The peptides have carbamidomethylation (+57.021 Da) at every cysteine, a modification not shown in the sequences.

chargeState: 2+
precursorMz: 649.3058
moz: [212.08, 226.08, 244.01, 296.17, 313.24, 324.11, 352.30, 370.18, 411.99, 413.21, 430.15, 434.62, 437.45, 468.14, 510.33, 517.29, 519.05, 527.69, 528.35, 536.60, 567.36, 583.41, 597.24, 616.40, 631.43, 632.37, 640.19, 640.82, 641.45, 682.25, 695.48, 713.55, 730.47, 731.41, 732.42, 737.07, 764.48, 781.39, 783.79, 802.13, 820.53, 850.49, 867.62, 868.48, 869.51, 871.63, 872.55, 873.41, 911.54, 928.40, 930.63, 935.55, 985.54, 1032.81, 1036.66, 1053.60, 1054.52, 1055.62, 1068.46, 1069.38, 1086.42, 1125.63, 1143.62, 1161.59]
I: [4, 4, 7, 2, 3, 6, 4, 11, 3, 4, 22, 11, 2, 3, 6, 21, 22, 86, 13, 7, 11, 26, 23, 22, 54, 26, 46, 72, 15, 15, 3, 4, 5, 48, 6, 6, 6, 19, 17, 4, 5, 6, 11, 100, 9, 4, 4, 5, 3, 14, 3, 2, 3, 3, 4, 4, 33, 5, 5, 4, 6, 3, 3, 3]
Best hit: NEWHDVFGTGK[Label:13C(6)15N(2)] [near certain, 99%]
Elemental formula: C52[13C]6H80N14[15N]2O18
Explained intensity: 61%
Backbone bonds with an ion: 9 of 10
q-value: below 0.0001
Peak identities: 212.08 = y2, 226.08 = b2-H2O, 244.01 = b2, 296.17 = y3-NH3, 313.24 = y3, 352.30 = y4-H2O, 370.18 = y4, 413.21 = b3-NH3, 430.15 = b3, 434.62 = y8++, 517.29 = y5, 527.69 = y9++, 567.36 = b4, 583.41 = y10-H2O++, 616.40 = y6, 640.19 = precursor-H2O++, 682.25 = b5, 731.41 = y7, 732.42 = y7 M+1, 781.39 = b6, 850.49 = y8-H2O, 868.48 = y8, 869.51 = y8 M+1, 928.40 = b7, 985.54 = b8, 1054.52 = y9, 1055.62 = y9 M+1, 1068.46 = b9-H2O, 1086.42 = b9, 1125.63 = b10-H2O, 1143.62 = b10

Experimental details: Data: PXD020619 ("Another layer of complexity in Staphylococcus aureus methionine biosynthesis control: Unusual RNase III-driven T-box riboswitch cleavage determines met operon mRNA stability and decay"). In terms of species, the sample is from Staphylococcus aureus subsp. aureus str. Newman. Sample details: strain: Newman; material: cells; medium: chemically defined medium without methionine; treatment: methionine addition after methionine deprivation; dose: 10 mM methionine. The protein sample was treated with trypsin for digestion. The fragment scans are low resolution (about ±0.5 m/z).